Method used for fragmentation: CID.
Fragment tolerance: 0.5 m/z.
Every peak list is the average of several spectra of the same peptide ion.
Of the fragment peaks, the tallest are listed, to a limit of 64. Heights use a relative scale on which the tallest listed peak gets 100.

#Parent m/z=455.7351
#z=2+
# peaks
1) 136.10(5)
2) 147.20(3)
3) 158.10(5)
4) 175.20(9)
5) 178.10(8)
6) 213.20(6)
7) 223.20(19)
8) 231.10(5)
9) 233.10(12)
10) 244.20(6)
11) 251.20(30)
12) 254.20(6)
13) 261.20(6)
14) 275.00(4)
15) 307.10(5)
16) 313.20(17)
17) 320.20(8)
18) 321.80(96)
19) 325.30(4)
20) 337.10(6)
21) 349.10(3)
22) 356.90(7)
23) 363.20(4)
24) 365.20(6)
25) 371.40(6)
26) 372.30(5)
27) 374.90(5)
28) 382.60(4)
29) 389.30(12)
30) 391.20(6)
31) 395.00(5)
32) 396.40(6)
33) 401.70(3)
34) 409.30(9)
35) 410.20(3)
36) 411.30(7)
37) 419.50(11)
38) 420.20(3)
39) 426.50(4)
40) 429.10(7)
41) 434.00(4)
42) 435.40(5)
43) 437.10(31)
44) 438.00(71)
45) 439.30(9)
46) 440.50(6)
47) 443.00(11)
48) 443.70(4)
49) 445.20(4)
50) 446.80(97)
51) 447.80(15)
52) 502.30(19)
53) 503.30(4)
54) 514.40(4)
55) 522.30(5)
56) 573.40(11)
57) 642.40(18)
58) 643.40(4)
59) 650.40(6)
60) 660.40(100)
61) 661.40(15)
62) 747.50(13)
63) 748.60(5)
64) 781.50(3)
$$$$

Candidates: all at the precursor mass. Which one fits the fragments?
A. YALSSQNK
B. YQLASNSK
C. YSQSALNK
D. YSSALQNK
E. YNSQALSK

D

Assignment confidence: 0.99
Identified fragments:
y1 147.20
y2 261.20
y3 389.30
y4 502.30
y5 573.40
y6 660.40
y7 747.50
b2 251.20
b4 409.30
b5 522.30
b6 650.40
y2-NH3 244.20
y6-H2O 642.40
y6-H2O++ 321.80
b2-H2O 233.10
b3-H2O 320.20
b4-H2O 391.20
a2 223.20
precursor-H2O++ 446.80
y4 13C 503.30
y6 13C 661.40
y7 13C 748.60